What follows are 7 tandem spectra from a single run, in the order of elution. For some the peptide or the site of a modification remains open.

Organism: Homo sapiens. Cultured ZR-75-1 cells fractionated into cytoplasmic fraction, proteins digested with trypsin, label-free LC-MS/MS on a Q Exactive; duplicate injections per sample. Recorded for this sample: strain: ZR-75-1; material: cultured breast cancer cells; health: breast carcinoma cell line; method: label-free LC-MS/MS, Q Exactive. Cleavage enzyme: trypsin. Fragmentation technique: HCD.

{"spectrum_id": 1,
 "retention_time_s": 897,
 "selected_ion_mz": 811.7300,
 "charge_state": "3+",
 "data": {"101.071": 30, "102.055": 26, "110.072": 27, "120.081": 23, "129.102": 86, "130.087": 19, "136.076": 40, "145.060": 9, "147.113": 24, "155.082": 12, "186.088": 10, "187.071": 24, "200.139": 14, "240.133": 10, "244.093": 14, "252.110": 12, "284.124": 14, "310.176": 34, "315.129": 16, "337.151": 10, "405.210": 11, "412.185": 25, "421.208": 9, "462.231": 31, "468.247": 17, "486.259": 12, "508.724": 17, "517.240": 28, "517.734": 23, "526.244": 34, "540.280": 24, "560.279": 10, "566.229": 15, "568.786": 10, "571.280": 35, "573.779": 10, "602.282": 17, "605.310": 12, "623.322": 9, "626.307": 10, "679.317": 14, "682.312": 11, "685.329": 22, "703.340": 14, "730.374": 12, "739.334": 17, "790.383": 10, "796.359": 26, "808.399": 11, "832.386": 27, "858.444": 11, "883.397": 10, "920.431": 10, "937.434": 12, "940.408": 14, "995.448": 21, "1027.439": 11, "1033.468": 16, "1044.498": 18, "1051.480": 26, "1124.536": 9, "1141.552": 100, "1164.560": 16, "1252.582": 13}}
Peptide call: EDKIHNAENIQPGEQKYEYK
Match confidence: secure, 99%
Calculated mass: 2432.1608 Da
Share of listed intensity explained: 71%
Backbone bonds with an ion: 11 of 19
Explained peaks: 147.11 = y1, 310.18 = y2, 602.28 = y4, 730.37 = y5, 1044.50 = y8, 1141.55 = y9, 571.28 = y9(2+), 486.26 = b4, 808.40 = b7, 937.43 = b8, 1051.48 = b9, 526.24 = b9(2+), 1164.56 = b10, 129.10 = y1-H2O, 130.09 = y1-NH3, 421.21 = y3-H2O, 1124.54 = y9-NH3, 1252.58 = y10-NH3, 626.31 = y10-H2O(2+), 468.25 = b4-H2O, 605.31 = b5-H2O, 790.38 = b7-H2O, 1033.47 = b9-H2O, 517.24 = b9-H2O(2+), 517.73 = b9-NH3(2+), 573.78 = b10-H2O(2+), 102.06 = a1, 155.08 = int. PG, 186.09 = int. NA, 187.07 = int. GE, 244.09 = int. EN, 252.11 = int. HN, 284.12 = int. PGE, 315.13 = int. NAE, 412.19 = int. QPGE, 540.28 = int. PGEQK, 703.34 = int. PGEQKY, 101.07 = Q immonium, 110.07 = H immonium, 136.08 = Y immonium

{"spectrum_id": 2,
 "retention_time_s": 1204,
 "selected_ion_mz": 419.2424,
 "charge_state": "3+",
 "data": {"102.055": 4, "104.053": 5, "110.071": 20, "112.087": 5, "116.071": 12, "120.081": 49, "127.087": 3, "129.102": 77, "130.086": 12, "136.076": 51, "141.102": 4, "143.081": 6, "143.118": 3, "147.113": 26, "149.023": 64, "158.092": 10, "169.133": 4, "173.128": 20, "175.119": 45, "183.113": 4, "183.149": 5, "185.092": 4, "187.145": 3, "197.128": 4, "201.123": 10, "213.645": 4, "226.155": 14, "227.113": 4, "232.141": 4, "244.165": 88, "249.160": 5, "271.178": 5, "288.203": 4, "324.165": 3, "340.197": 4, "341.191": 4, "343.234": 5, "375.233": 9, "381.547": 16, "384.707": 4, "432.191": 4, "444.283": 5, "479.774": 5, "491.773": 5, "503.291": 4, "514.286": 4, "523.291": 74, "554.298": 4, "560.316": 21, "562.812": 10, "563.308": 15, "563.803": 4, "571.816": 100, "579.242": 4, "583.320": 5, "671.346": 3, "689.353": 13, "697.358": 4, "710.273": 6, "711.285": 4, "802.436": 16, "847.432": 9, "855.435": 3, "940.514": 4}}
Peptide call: LPSRLEGGASLR
Match confidence: secure, 99%
Calculated mass: 1254.7044 Da
Share of listed intensity explained: 40%
Backbone bonds with an ion: 10 of 11
Explained peaks: 175.12 = y1, 288.20 = y2, 375.23 = y3, 503.29 = y5, 560.32 = y6, 689.35 = y7, 802.44 = y8, 479.77 = y9(2+), 523.29 = y10(2+), 571.82 = y11(2+), 381.55 = y11(3+), 158.09 = y1-NH3, 271.18 = y2-NH3, 671.35 = y7-H2O, 514.29 = y10-H2O(2+), 562.81 = y11-H2O(2+), 563.31 = y11-NH3(2+), 340.20 = b6-NH3(2+), 183.15 = a2, 341.19 = int. PSR, 583.32 = int. PSRLE, 102.06 = E immonium, 112.09 = R-NH3 immonium

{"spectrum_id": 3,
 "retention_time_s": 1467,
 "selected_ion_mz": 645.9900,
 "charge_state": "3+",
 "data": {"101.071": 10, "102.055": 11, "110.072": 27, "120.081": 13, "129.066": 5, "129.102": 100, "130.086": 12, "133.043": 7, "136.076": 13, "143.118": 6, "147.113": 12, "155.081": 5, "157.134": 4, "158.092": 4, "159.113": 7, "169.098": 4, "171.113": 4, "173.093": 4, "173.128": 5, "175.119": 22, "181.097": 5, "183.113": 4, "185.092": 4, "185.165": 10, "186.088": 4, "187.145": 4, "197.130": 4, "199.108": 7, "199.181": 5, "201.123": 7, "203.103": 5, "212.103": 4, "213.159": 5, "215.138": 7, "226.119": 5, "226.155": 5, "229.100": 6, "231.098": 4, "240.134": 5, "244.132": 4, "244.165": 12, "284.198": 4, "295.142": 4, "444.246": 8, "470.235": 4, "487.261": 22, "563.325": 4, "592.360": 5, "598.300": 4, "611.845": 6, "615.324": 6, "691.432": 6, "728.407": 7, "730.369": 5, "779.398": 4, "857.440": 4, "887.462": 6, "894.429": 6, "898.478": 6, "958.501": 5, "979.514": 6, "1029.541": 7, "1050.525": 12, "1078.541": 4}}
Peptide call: KFC[+57.0215]EDKVATELQPSQR
Match confidence: probable, 90%
Calculated mass: 1934.9520 Da
Share of listed intensity explained: 24%
Backbone bonds with an ion: 7 of 15
Explained peaks: 175.12 = y1, 487.26 = y4, 244.13 = y4(2+), 615.32 = y5, 728.41 = y6, 857.44 = y7, 958.50 = y8, 1029.54 = y9, 158.09 = y1-NH3, 470.24 = y4-NH3, 598.30 = y5-NH3, 101.07 = Q immonium, 102.06 = E immonium, 120.08 = F immonium, 133.04 = C(cam) immonium

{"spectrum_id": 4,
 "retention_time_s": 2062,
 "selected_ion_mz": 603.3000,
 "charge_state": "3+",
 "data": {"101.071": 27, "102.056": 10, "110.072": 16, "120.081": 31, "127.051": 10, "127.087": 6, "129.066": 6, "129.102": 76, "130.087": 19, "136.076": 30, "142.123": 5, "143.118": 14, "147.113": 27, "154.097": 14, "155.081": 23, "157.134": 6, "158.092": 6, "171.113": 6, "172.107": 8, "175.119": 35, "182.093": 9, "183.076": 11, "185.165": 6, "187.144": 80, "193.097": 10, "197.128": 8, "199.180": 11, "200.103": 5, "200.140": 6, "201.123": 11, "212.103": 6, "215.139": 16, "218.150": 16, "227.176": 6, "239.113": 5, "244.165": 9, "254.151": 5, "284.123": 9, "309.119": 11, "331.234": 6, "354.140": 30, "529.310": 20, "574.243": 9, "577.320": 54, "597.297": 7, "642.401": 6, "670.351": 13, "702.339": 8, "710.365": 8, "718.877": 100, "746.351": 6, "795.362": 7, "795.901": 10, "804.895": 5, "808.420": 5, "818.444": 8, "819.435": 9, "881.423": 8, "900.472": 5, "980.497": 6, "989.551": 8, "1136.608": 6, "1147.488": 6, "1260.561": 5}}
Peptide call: QAGDPGEPREELPSAVR
Match confidence: probable, 90%
Calculated mass: 1806.8860 Da
Share of listed intensity explained: 40%
Backbone bonds with an ion: 8 of 16
Explained peaks: 175.12 = y1, 529.31 = y5, 642.40 = y6, 900.47 = y8, 577.32 = y10(2+), 670.35 = y12(2+), 718.88 = y13(2+), 804.90 = y15(2+), 200.10 = b2, 158.09 = y1-NH3, 1136.61 = y10-NH3, 710.37 = y13-NH3(2+), 795.90 = y15-H2O(2+), 182.09 = b2-H2O, 183.08 = b2-NH3, 239.11 = b3-H2O, 354.14 = b4-H2O, 101.07 = a1, 172.11 = a2, 597.30 = precursor-H2O(3+), 284.12 = int. PGE, 102.06 = E immonium

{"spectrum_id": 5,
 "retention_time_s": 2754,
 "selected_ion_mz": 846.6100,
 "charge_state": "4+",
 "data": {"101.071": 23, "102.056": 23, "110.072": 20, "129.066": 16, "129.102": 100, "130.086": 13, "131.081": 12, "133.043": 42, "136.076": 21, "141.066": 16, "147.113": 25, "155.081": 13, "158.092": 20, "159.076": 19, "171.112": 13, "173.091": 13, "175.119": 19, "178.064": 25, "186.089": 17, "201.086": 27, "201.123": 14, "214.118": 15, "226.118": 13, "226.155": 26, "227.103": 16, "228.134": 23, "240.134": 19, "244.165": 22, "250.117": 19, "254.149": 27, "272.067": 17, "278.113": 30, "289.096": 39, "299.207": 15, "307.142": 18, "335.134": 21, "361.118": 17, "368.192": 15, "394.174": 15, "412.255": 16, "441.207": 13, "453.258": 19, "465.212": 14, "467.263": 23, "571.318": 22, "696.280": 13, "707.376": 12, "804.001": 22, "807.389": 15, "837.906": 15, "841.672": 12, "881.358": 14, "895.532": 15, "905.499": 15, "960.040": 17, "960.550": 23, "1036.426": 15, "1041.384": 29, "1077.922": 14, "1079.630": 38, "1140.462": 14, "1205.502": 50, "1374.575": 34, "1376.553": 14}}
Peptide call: GTLGGVAEC[+57.0215]Q[+0.9840]PGTGQC[+57.0215]FC[+57.0215]KPHVC[+57.0215]GQAC[+57.0215]ASC[+57.0215]K
Match confidence: favoured, 65%
Other possibilities: GTLGGVAEC[+57.0215]QPGTGQC[+57.0215]FC[+57.0215]KPHVC[+57.0215]GQAC[+57.0215]ASC[+57.0215]K via the M+1 peak (outside chance, 25%)
Explained peaks (top candidate): 147.11 = y1, 307.14 = y2, 394.17 = y3, 465.21 = y4, 696.28 = y6, 881.36 = y8, 1041.38 = y9, 1140.46 = y10, 1374.58 = y12, 1205.50 = y21(2+), 804.00 = y21(3+), 159.08 = b2, 129.10 = y1-H2O, 130.09 = y1-NH3, 141.07 = b2-H2O, 254.15 = b3-H2O, 368.19 = b5-H2O, 467.26 = b6-H2O, 131.08 = a2, 244.17 = a3, 214.12 = int. GGV, 228.13 = int. LGG, 361.12 = int. AEC[+57.0215], 441.21 = int. PGTGQ, 101.07 = Q immonium, 102.06 = E immonium, 110.07 = H immonium, 133.04 = C(cam) immonium

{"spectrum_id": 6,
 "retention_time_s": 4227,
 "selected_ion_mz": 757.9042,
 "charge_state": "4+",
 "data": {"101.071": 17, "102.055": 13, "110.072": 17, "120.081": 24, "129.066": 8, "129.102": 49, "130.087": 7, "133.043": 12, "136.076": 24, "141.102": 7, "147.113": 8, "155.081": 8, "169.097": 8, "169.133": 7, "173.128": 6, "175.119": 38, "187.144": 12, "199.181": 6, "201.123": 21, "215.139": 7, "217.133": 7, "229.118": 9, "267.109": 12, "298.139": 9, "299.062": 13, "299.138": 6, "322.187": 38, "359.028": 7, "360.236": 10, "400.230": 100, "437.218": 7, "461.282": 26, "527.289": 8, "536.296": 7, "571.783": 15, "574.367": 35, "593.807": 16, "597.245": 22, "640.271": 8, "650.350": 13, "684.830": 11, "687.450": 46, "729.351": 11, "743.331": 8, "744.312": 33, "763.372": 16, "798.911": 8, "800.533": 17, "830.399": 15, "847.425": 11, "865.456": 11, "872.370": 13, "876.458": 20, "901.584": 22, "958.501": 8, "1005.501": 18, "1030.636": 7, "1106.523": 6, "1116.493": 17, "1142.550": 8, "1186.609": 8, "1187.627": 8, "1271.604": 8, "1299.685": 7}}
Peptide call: IREESNTKIDLPAENSNSETIIITGKR
Match confidence: secure, 99%
Calculated mass: 3027.5837 Da
Share of listed intensity explained: 35%
Backbone bonds with an ion: 15 of 26
Explained peaks: 175.12 = y1, 360.24 = y3, 461.28 = y4, 574.37 = y5, 687.45 = y6, 800.53 = y7, 901.58 = y8, 1030.64 = y9, 865.46 = y16(2+), 729.35 = b6, 830.40 = b7, 958.50 = b8, 536.30 = b9(2+), 1186.61 = b10, 593.81 = b10(2+), 1299.69 = b11, 650.35 = b11(2+), 798.91 = b14(2+), 527.29 = b9-H2O(2+), 847.43 = b15-NH3(2+), 1106.52 = b20-NH3(2+), 298.14 = int. PAE, 102.06 = E immonium

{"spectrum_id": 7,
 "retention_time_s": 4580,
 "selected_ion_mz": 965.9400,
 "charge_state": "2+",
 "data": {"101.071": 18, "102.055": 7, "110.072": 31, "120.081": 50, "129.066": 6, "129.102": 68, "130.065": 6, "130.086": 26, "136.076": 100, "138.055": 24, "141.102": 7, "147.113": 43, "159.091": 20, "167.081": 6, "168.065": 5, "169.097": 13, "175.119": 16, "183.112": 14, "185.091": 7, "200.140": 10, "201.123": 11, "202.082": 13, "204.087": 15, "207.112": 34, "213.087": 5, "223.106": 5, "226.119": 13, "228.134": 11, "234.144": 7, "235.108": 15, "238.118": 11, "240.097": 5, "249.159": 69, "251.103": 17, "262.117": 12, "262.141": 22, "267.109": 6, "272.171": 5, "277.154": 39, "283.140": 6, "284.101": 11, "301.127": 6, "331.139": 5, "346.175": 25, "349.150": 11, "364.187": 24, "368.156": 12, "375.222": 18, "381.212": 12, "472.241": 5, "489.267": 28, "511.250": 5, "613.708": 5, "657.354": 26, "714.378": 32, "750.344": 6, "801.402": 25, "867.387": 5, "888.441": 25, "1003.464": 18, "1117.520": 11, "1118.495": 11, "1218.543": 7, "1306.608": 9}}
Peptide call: IYSFN[+0.9840]STNDSSGPANLDK
Match confidence: favoured, 70%
Other possibilities: IYSFNSTN[+0.9840]DSSGPANLDK (outside chance, 20%); IYSFNSTNDSSGPANLDK via the M+1 peak (outside chance, 5%)
Explained peaks (top candidate): 147.11 = y1, 262.14 = y2, 375.22 = y3, 489.27 = y4, 657.35 = y6, 714.38 = y7, 801.40 = y8, 888.44 = y9, 1003.46 = y10, 1117.52 = y11, 1218.54 = y12, 277.15 = b2, 364.19 = b3, 511.25 = b4, 129.10 = y1-H2O, 130.09 = y1-NH3, 472.24 = y4-NH3, 346.18 = b3-H2O, 249.16 = a2, 141.10 = int. PA-CO, 169.10 = int. PA, 200.14 = int. NL-CO, 207.11 = int. SF-CO, 223.11 = int. YS-CO, 226.12 = int. GPA, 228.13 = int. NL, 235.11 = int. SF, 251.10 = int. YS, 283.14 = int. PAN, 120.08 = F immonium, 136.08 = Y immonium